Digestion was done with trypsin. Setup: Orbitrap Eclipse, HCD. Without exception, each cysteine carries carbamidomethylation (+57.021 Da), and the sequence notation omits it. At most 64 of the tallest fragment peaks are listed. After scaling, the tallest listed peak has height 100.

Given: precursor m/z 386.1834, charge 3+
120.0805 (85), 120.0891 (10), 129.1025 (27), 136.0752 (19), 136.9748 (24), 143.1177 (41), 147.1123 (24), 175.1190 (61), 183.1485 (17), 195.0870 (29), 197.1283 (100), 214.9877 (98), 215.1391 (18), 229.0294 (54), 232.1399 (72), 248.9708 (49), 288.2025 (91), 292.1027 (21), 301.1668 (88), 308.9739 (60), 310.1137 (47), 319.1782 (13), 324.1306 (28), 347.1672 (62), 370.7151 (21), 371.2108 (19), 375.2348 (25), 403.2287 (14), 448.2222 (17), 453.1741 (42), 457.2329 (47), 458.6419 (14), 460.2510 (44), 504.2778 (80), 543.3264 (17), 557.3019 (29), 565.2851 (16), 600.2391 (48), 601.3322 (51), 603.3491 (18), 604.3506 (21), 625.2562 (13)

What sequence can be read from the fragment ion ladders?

With m/z 386.1834 and charge 3+, the precursor has a neutral mass of 1155.528 Da.

y ions read from the C-terminal end; the starting point is water plus a proton (19.018):
y1 175.1190: +156.1012 = R
y2 232.1399: +57.0209 = G
y3 347.1672: +115.0273 = D
y4 460.2510: +113.0838 = L/I
y5 557.3019: +97.0509 = P
Last y ion to whole peptide (MH+): 599.23 = residues left unassigned

b series from the N-terminal end, starting value H+ (1.007):
b2 195.0870: +194.0797 = a mass that would fit G + H
b3 324.1306: +129.0436 = E
b4 453.1741: +129.0435 = E
b5 600.2391: +147.0650 = F

The steps fix {194.0797}EEFPLDGR, where a mass stands for residues that they leave open. Mass does not tell L from I, so L stands for either.

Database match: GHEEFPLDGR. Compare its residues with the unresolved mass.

The gap of 194.0797 is GH, calculated 194.080.
Calculated mass 1155.531 Da; observed 1155.528 Da.

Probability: 99%
Annotated peaks: 175.1190 y1; 232.1399 y2; 347.1672 y3; 460.2510 y4; 557.3019 y5; 195.0870 b2; 324.1306 b3; 453.1741 b4; 600.2391 b5; 120.0805 immonium F